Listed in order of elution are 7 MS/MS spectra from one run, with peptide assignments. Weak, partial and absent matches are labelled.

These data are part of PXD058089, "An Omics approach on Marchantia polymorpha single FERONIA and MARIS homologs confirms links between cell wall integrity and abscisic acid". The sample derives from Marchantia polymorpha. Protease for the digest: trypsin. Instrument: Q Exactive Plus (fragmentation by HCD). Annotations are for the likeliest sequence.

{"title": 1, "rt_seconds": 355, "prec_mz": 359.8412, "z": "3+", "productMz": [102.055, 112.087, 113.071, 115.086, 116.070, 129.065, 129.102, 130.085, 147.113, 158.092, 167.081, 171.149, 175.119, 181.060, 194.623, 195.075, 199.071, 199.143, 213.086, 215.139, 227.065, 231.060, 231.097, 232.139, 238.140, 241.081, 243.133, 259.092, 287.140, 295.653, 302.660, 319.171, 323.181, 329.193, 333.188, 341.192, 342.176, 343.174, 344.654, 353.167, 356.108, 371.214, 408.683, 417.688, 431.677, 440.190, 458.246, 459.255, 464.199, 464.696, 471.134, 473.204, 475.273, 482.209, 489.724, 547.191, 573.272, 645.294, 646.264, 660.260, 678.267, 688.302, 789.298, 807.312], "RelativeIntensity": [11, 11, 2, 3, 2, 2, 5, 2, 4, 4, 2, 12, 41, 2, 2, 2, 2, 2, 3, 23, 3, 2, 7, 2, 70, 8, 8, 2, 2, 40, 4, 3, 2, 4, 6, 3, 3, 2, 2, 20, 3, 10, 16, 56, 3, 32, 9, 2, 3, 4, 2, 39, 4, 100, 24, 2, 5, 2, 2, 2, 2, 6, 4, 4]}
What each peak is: 175.119 y1 +R; 194.623 y3(2+) +GR; 475.273 y4 +S; 238.140 y4(2+); 295.653 y5(2+) +D; 353.167 y6(2+) +D; 417.688 y7(2+) +E; 482.209 y8(2+) +E; 243.133 b2 +IE; 158.092 y1-NH3; 371.214 y3-NH3; 458.246 y4-NH3; 573.272 y5-NH3; 287.140 y5-NH3(2+); 688.302 y6-NH3; 344.654 y6-NH3(2+); 408.683 y7-H2O(2+); 473.204 y8-H2O(2+); 215.139 a2; 231.060 internal-DD; 231.097 internal-EE-CO; 241.081 internal-EE-H2O; 259.092 internal-EE; 102.055 imm E; 112.087 imm R-NH3
Top hit: IEEDDSGRR as its M+1 isotope
Estimated confidence: good
Molecular formula: C41H69N15O19
Intensity explained: 75%
Backbone bonds with an ion: 7 of 8

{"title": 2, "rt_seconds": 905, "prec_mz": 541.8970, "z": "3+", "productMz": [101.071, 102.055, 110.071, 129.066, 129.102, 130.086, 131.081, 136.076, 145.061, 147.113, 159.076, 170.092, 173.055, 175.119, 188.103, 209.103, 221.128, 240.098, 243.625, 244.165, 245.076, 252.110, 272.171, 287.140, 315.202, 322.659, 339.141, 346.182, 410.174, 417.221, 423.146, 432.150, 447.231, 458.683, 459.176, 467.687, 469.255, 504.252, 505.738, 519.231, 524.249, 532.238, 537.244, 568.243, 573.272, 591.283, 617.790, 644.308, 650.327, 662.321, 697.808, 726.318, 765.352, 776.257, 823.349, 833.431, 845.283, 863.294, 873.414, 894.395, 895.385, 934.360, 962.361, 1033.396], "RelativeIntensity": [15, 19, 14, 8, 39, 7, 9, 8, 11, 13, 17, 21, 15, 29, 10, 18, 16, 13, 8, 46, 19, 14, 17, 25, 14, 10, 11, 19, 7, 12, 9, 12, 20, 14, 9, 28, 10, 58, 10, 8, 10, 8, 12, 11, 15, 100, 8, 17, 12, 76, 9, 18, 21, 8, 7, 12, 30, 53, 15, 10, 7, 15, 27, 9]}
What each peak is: 175.119 y1 +R; 346.182 y3 +GN; 447.231 y4 +T; 504.252 y5 +G; 591.283 y6 +S; 662.321 y7 +A; 617.790 y12(2+); 697.808 y13(2+) +C[Carbamidomethyl]; 726.318 y14(2+) +G; 173.055 b2 +N[Deamidated]G; 776.257 b7; 863.294 b8 +S; 432.150 b8(2+); 962.361 b9 +V; 1033.396 b10 +A; 243.625 y5-H2O(2+); 573.272 y6-H2O; 287.140 y6-H2O(2+); 644.308 y7-H2O; 322.659 y7-H2O(2+); 845.283 b8-H2O; 423.146 b8-H2O(2+); 145.061 a2; 131.081 internal-AS-CO; 159.076 internal-AS
Top hit: N[Deamidated]GGC[Carbamidomethyl]DRDSVASGTGNR
Estimated confidence: firm
Molecular formula: C59H98N24O28S
Precursor error: -0.7 ppm
Intensity explained: 52%
Backbone bonds with an ion: 11 of 15

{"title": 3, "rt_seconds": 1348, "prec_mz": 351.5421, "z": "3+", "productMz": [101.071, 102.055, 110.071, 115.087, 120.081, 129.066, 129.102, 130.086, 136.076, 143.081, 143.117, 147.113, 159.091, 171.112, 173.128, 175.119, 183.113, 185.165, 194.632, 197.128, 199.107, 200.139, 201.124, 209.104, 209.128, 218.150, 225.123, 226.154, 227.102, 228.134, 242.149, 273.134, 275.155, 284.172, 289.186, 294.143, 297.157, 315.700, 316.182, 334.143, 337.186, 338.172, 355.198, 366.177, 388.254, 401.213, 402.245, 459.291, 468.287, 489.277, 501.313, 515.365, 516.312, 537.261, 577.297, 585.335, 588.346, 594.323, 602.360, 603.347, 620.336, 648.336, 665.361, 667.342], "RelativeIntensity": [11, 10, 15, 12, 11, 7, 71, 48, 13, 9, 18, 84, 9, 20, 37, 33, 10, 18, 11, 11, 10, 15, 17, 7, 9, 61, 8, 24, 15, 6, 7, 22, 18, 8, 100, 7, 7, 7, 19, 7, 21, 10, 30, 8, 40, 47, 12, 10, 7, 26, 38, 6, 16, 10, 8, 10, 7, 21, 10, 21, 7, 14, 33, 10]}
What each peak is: 147.113 y1 +K; 218.150 y2 +A; 289.186 y3 +A; 388.254 y4 +V; 194.632 y4(2+); 459.291 y5 +A; 516.312 y6 +G; 585.335 y7 +S[Dehydrated]; 226.154 b2 +KP; 355.198 b3 +E; 594.323 b6 +LS[Dehydrated]G; 665.361 b7 +A; 129.102 y1-H2O; 130.086 y1-NH3; 200.139 y2-H2O; 201.124 y2-NH3; 209.128 b2-NH3; 337.186 b3-H2O; 338.172 b3-NH3; 577.297 b6-NH3; 648.336 b7-NH3; 101.071 internal-GA-CO; 115.087 internal-AA-CO; 129.066 internal-GA; 143.081 internal-AA; 143.117 internal-AV-CO; 171.112 internal-AV; 183.113 internal-LS[Dehydrated]; 199.107 internal-PE-CO; 227.102 internal-PE; 228.134 internal-GAV; 242.149 internal-AVA; 297.157 internal-S[Dehydrated]GAV; 102.055 imm E
Top hit: KPELS[Dehydrated]GAVAAK
Estimated confidence: fair
Could also be: KPE[Dehydrated]LSGAVAAK [speculative]
The doubt is over which residue is modified.

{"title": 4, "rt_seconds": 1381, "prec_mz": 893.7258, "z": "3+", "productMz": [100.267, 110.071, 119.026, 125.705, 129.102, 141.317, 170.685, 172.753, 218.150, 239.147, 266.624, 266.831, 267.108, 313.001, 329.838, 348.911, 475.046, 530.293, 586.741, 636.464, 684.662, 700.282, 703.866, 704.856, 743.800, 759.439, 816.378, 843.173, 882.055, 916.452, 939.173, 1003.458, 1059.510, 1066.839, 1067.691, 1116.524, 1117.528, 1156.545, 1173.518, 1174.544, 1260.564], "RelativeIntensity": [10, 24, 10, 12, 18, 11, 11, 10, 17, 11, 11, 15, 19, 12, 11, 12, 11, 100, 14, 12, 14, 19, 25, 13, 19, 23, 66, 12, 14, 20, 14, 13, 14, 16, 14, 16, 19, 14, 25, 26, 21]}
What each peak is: 218.150 y2 +AK; 530.293 y5 +PNT; 816.378 y8 +GND; 1059.510 y11 +GSV; 1116.524 y12 +G; 1260.564 y14 +SG; 267.108 b2 +HE; 586.741 b10(2+); 129.102 y1-H2O; 1156.545 y13-NH3; 700.282 b13-H2O(2+); 743.800 b14-H2O(2+); 110.071 imm H; 1117.528 y12 M+1
Top hit: HEM[Oxidation]VKDEATDSGTSGGGSVGNDPNTAK as its M+2 isotope
Estimated confidence: good
Molecular formula: C105H169N33O47S
Intensity explained: 49%
Backbone bonds with an ion: 8 of 26

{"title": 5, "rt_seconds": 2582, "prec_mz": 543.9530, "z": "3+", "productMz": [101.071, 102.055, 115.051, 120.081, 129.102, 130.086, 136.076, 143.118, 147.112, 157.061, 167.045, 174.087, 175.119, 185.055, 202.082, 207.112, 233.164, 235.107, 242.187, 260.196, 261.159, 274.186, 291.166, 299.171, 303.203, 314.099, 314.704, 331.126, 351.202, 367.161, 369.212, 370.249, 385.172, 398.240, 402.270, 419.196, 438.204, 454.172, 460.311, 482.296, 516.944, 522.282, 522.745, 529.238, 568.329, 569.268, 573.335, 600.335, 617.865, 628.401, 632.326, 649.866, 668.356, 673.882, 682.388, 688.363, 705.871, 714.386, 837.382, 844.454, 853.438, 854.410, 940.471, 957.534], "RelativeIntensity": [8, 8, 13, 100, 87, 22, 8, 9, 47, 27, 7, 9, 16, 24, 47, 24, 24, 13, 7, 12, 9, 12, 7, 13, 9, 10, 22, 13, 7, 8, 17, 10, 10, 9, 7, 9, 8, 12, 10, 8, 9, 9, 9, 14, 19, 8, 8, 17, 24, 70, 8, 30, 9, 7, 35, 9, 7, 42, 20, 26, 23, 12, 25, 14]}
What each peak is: 147.112 y1 +K; 260.196 y2 +I; 460.311 y4 +SL; 628.401 y6 +PA; 314.704 y6(2+); 522.282 y10(2+); 600.335 y11(2+) +R; 649.866 y12(2+) +V; 714.386 y13(2+) +E; 202.082 b2 +SN; 331.126 b3 +E; 854.410 b8; 129.102 y1-H2O; 130.086 y1-NH3; 242.187 y2-H2O; 568.329 y11-CH4SO(2+); 617.865 y12-CH4SO(2+); 682.388 y13-CH4SO(2+); 705.871 y13-NH3(2+); 185.055 b2-NH3; 314.099 b3-NH3; 569.268 b5-NH3; 837.382 b8-NH3; 419.196 b8-NH3(2+); 174.087 a2; 369.212 internal-PASL; 482.296 internal-PASLI; 102.055 imm E
Top hit: SNEVRPNGM[Oxidation]PASLIK as its M+1 isotope
Estimated confidence: firm
Molecular formula: C68H117N21O23S
Intensity explained: 55%
Backbone bonds with an ion: 9 of 14

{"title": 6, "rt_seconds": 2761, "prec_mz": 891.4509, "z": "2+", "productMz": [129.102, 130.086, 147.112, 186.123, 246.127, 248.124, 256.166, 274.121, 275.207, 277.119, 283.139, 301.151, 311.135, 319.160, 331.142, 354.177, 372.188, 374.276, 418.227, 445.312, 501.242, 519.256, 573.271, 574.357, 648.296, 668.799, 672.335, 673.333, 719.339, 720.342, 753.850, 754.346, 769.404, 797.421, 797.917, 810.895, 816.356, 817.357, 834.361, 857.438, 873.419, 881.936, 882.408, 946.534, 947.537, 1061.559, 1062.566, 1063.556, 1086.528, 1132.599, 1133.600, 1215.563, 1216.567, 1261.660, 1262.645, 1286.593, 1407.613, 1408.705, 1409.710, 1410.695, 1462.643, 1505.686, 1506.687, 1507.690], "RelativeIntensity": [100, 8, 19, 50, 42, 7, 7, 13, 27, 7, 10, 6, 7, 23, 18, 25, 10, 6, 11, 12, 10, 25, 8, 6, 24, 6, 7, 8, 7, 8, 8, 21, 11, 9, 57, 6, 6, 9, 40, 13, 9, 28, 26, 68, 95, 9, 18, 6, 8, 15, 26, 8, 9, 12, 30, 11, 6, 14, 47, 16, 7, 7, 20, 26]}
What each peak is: 147.112 y1 +K; 275.207 y2 +K; 374.276 y3 +V; 445.312 y4 +A; 574.357 y5 +E; 946.534 y8 +PQF; 1061.559 y9 +D; 1132.599 y10 +A; 1408.705 y12 +FE; 797.421 y14(2+) +GK; 372.188 b4; 519.256 b5 +F; 648.296 b6 +E; 719.339 b7 +A; 834.361 b8 +D; 1505.686 b14; 129.102 y1-H2O; 130.086 y1-NH3; 354.177 b4-H2O; 501.242 b5-H2O; 816.356 b8-H2O; 881.936 precursor-NH3(2+); 301.151 internal-DGK; 672.335 internal-PQFEAV; 673.333 internal-PQFEAV M+1; 720.342 b7 M+1; 797.917 y14(2+) M+1; 817.357 b8-H2O M+1; 947.537 y8 M+1; 1062.566 y9 M+1; 1133.600 y10 M+1; 1409.710 y12 M+1; 1506.687 b14 M+1; 1507.690 b14 M+2
Top hit: ADGKFEADPQFEAVKK as its M+2 isotope
Estimated confidence: firm
Molecular formula: C80H122N20O26
Intensity explained: 66%
Backbone bonds with an ion: 11 of 15

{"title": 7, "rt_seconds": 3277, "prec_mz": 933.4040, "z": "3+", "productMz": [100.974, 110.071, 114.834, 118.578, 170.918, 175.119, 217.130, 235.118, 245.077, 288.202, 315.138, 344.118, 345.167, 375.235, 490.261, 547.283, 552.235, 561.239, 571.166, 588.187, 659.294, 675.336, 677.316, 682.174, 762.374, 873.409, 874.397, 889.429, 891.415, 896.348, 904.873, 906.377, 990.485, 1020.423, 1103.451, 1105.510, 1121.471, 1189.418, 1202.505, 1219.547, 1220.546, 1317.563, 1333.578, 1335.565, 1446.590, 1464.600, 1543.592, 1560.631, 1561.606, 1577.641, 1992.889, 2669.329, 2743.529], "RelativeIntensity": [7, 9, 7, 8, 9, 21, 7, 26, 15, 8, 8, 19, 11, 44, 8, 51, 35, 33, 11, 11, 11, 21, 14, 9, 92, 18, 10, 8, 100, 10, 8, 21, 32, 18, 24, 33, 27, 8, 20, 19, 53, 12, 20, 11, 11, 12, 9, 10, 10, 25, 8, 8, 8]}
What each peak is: 175.119 y1 +R; 288.202 y2 +L; 375.235 y3 +S; 490.261 y4 +D; 547.283 y5 +G; 675.336 y6 +Q; 762.374 y7 +S; 891.415 y8 +E; 990.485 y9 +V; 1105.510 y10 +D; 1219.547 y11 +N; 1333.578 y12 +N; 1577.641 y14 +DE; 235.118 b2 +HP; 677.316 b5 +QWQ; 906.377 b7 +ND; 1020.423 b8 +N; 1121.471 b9 +T; 561.239 b9(2+); 1220.546 b10 +V; 1335.565 b11 +D; 1464.600 b12 +E; 873.409 y8-H2O; 874.397 y8-NH3; 345.167 b3-H2O; 659.294 b5-H2O; 1103.451 b9-H2O; 552.235 b9-H2O(2+); 1317.563 b11-H2O; 1446.590 b12-H2O; 1560.631 b13-H2O; 1561.606 b13-NH3; 245.077 internal-DE; 344.118 internal-NDN; 110.071 imm H
Top hit: HPQWQNDNTVDENNDVESQGDSLR as its M+1 isotope
Estimated confidence: good
Molecular formula: C113H169N37O47
Intensity explained: 84%
Backbone bonds with an ion: 19 of 23